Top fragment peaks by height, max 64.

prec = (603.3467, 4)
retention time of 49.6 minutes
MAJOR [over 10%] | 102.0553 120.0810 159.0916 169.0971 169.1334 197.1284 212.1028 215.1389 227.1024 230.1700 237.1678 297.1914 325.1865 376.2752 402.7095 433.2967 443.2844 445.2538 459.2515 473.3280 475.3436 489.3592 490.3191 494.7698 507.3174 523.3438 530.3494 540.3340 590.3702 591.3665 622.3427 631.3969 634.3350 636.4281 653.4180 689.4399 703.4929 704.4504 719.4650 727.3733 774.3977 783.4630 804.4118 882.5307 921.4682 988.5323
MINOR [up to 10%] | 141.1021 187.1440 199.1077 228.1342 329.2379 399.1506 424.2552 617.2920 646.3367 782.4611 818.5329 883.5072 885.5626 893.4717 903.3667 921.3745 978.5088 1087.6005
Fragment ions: 102.0553: E immonium; 228.1342: int AGV; 230.1700: intact tag; 237.1678: y2++; 325.1865: int PNI; 329.2379: b1+; 376.2752: y1+; 473.3280: y2+; 530.3494: y3+; 540.3340: b3+; 631.3969: y4+; 653.4180: b4+; 782.4611: b5+; 883.5072: b6+
Sequences that fit:
  [+229.1629]-VPNIETLNLEAAGVETGPK[+229.1629], secure, 99%
Molecular formula: C101[13C]8H182N24[15N]2O34; Precursor error: +2.3 ppm; Bonds covered: 9 of 18; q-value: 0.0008; Observed mass: 2409.358 Da; Residues whose order the peaks leave open: P2-N3, L7-E15

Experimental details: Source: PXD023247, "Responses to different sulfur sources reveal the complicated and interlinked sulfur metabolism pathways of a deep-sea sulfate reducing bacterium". Species of origin: Oceanidesulfovibrio marinus. Sample conditions: run type: fraction series; strain: CS1; material: cells. The digesting enzyme was trypsin. MS/MS on Q Exactive Plus, fragmentation by HCD.